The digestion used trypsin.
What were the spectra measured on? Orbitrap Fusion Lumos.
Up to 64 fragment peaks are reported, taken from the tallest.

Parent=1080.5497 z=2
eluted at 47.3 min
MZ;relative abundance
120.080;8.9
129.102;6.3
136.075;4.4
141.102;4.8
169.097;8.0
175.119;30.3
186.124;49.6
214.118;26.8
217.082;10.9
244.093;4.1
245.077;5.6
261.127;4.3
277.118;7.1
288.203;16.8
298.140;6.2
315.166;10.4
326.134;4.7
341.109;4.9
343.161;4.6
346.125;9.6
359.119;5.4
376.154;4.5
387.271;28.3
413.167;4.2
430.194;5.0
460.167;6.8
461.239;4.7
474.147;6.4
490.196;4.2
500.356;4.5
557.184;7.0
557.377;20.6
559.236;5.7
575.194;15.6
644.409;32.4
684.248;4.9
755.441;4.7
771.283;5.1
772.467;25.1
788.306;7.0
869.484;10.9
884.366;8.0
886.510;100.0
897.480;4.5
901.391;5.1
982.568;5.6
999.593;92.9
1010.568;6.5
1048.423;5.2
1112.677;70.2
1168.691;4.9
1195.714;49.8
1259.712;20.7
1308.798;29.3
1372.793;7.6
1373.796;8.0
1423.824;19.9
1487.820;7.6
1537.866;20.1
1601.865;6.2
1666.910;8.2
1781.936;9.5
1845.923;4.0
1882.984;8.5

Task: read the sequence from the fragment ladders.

The neutral mass calculated from the precursor m/z 1080.5497 and charge 2+ is 2159.085 Da.

y ladder (C-terminus first), start = water + proton (19.018):
y1 175.119: +156.101 = R
y2 288.203: +113.084 = L/I
y3 387.271: +99.068 = V
y4 500.356: +113.085 = L/I
y5 557.377: +57.021 = G
y6 644.409: +87.032 = S
y7 772.467: +128.058 = Q
y8 886.510: +114.043 = N
y9 999.593: +113.083 = L/I
y10 1112.677: +113.084 = L/I
y11 1259.712: +147.035 = M(+15.99)
y12 1372.793: +113.081 = L/I
y13 1487.820: +115.027 = D
y14 1601.865: +114.045 = N
y16 1845.923: +244.058 = a gap that could be D + E
Between the last y ion and the whole peptide (MH+): 314.17 = a gap that could be K + W

We read the b series from the N-terminus, starting from a proton (1.007):
b2 214.118: +213.111 = a gap that could be G + R, or N + V
b3 315.166: +101.048 = T
b4 430.194: +115.028 = D
b5 559.236: +129.042 = E
b7 788.306: +229.070 = a gap that could be D + N
b8 901.391: +113.085 = L/I
b9 1048.423: +147.032 = M(+15.99)

Reading, N- to C-terminus: [gap 213.111]TDENDLM(+15.99)LLNQSGLVLR (unresolved stretches are given as masses). I and L are not distinguished.

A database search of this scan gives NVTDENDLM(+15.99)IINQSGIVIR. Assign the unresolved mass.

213.111: NV, 213.111 by calculation
Its calculated mass is 2159.089 Da, and the precursor gives 2159.085.

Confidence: 0.99
Assigned peaks:
* 175.119 = y1
* 288.203 = y2
* 387.271 = y3
* 500.356 = y4
* 557.377 = y5
* 644.409 = y6
* 772.467 = y7
* 886.510 = y8
* 999.593 = y9
* 1112.677 = y10
* 1259.712 = y11
* 1372.793 = y12
* 1487.820 = y13
* 1601.865 = y14
* 1845.923 = y16
* 214.118 = b2
* 315.166 = b3
* 430.194 = b4
* 559.236 = b5
* 788.306 = b7
* 901.391 = b8
* 1048.423 = b9
* 755.441 = y7-NH3
* 869.484 = y8-NH3
* 982.568 = y9-NH3
* 1195.714 = y11-CH4SO
* 1308.798 = y12-CH4SO
* 1423.824 = y13-CH4SO
* 1537.866 = y14-CH4SO
* 1666.910 = y15-CH4SO
* 1781.936 = y16-CH4SO
* 1882.984 = y17-CH4SO
* 298.140 = b3-NH3
* 413.167 = b4-NH3
* 771.283 = b7-NH3
* 884.366 = b8-NH3
* 186.124 = a2
* 217.082 = internal-TD
* 244.093 = internal-EN
* 245.077 = internal-DE
* 261.127 = internal-LM(+15.99)
* 341.109 = internal-DEN-H2O
* 343.161 = internal-NDL
* 346.125 = internal-TDE
* 359.119 = internal-DEN
* 376.154 = internal-DLM(+15.99)
* 460.167 = internal-TDEN
* 474.147 = internal-DEND
* 490.196 = internal-NDLM(+15.99)
* 1373.796 = y12 13C